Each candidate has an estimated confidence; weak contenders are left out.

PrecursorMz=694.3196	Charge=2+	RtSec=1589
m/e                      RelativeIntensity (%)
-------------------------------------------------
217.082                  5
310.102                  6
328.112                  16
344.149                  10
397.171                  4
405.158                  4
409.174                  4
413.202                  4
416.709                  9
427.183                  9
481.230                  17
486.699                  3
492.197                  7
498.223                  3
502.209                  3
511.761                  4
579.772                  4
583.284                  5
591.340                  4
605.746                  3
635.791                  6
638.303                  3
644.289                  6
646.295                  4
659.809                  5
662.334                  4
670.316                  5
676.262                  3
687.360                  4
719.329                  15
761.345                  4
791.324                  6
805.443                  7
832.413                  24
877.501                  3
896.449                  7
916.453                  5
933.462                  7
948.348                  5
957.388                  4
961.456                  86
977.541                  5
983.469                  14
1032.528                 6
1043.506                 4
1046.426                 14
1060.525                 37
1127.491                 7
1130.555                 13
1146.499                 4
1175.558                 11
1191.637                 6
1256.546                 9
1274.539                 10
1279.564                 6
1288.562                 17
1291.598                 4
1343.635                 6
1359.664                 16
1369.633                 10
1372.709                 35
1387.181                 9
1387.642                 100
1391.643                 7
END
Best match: no peptide assigned
Precursor neutral mass: 1386.625 Da

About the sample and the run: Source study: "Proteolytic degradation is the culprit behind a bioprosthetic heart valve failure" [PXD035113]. The biological material was derived from Homo sapiens. The digest was prepared with trypsin. Measurements were performed with maXis as the instrument.